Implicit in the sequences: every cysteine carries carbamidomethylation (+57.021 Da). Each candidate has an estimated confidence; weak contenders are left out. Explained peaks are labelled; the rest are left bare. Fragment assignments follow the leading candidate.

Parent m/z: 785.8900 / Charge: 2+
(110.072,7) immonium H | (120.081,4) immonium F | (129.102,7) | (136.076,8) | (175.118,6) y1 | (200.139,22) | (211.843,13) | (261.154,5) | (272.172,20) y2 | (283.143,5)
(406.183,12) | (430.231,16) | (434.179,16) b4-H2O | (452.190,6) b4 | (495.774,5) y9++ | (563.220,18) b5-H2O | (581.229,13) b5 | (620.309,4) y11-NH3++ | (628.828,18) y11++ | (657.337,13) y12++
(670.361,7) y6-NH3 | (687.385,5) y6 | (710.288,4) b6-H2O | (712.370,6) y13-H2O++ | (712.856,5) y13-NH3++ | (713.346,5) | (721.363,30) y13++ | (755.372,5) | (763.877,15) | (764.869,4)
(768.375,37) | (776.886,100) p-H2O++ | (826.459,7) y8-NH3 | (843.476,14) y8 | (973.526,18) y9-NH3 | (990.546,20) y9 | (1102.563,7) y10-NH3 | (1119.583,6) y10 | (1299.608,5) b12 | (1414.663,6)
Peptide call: EQGHEFGVTTGRPR - very strong
Modifications: none | Chemical formula: C66H103N23O22 | Calculated monoisotopic mass: 1569.7648 Da | Precursor error: +0.4 ppm | Bond coverage: 9 of 13 | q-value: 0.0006 | Protein: Adenylosuccinate synthetase (purA, Q181Q7) | Location: 292-305 | Taxon: Clostridioides difficile | Observed mass: 1569.765 Da | Order not fixed by the main ion series: G7-V8, T9-R12

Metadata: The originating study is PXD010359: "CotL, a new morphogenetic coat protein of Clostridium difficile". This sample is of Clostridioides difficile 630 origin. Conditions of this sample: strain: 630; material: spores; extract: total spore proteins, urea 8 M. For digestion, trypsin was used. Which instrument and fragmentation? Q Exactive HF and HCD.